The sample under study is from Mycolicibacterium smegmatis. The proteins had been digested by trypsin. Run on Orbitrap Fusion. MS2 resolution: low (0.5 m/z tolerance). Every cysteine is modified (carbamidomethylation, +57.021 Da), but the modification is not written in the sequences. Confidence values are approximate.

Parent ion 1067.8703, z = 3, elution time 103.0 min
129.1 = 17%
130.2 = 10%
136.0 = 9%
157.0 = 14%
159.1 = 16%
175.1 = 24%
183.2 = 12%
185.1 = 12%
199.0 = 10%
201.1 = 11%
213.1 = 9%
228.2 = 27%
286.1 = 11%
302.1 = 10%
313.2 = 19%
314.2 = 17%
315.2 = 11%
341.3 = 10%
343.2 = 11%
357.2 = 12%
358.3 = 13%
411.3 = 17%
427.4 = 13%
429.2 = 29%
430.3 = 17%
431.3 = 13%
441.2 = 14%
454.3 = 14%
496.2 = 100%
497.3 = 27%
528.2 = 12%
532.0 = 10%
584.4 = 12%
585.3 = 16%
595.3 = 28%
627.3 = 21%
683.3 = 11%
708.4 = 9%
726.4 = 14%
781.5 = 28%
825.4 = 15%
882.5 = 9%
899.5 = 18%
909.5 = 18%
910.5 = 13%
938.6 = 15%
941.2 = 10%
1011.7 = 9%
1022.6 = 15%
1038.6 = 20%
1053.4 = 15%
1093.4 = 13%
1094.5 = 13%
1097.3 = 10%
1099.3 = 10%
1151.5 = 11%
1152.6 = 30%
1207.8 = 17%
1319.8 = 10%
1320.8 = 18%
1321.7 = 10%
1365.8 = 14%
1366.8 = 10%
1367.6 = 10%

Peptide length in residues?
Residue count: 29.

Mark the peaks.
129.1 a2; 157.0 b2 or y1-H2O; 159.1 imm. W; 175.1 y1; 228.2 b3; 313.2 a4; 341.3 b4; 496.2 y4; 497.3 y4 M+1; 585.3 b6; 595.3 y5; 781.5 y6; 899.5 b8; 909.5 y7; 910.5 y7 M+1; 1022.6 y8; 1053.4 y19 2+; 1152.6 y21 2+; 1365.8 y12

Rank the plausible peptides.
VGAIEDWQPTPDTDVVISNAALQWVPSHR
Assignment confidence: 99%

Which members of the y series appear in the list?
y1, y4, y5, y6, y7, y8, y12, y19 and y21.